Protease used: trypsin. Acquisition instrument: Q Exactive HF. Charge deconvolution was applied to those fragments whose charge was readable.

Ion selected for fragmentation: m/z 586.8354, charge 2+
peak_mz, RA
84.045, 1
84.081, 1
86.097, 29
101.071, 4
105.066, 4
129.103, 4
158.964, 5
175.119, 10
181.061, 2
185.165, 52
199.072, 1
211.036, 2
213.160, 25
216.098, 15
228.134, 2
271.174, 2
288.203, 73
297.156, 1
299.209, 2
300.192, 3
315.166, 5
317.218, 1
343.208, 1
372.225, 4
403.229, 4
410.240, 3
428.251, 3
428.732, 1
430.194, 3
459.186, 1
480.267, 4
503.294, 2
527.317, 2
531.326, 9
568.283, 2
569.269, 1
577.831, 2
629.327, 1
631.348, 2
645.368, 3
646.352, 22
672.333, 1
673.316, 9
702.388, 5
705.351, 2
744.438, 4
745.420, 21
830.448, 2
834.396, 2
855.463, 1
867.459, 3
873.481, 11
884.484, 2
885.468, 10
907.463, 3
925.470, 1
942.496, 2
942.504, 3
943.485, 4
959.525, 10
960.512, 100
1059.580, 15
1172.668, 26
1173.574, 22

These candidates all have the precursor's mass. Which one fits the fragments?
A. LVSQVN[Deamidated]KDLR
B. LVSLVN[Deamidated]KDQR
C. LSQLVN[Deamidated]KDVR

LVSQVN[Deamidated]KDLR, labeled A. Matched fragment ions of the b and y series: 14 for A, 6 for B and 2 for C.

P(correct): 99%
Fragment assignments: 84.045 -> imm(Q-NH3) | 84.081 -> imm(K-NH3) | 86.097 -> imm(L/I) | 101.071 -> imm(Q) | 175.119 -> y1 | 185.165 -> a2 | 213.160 -> b2 | 216.098 -> int(SQ) | 228.134 -> int(QV) | 271.174 -> y2-NH3 | 288.203 -> y2 | 300.192 -> b3 | 315.166 -> y5-NH3^2+ | 403.229 -> y3 | 410.240 -> b4-H2O | 428.251 -> b4 | 428.732 -> y7-NH3^2+ | 430.194 -> int(SQVN[Deamidated]) | 527.317 -> b5 | 531.326 -> y4 | 577.831 -> precursor-H2O^2+ | 629.327 -> y5-NH3 | 646.352 -> y5 | 745.420 -> y6 | 855.463 -> y7-H2O | 867.459 -> b8-H2O | 873.481 -> y7 | 885.468 -> b8 | 942.504 -> y8-H2O | 943.485 -> y8-NH3 | 960.512 -> y8 | 1059.580 -> y9 | 1172.668 -> precursor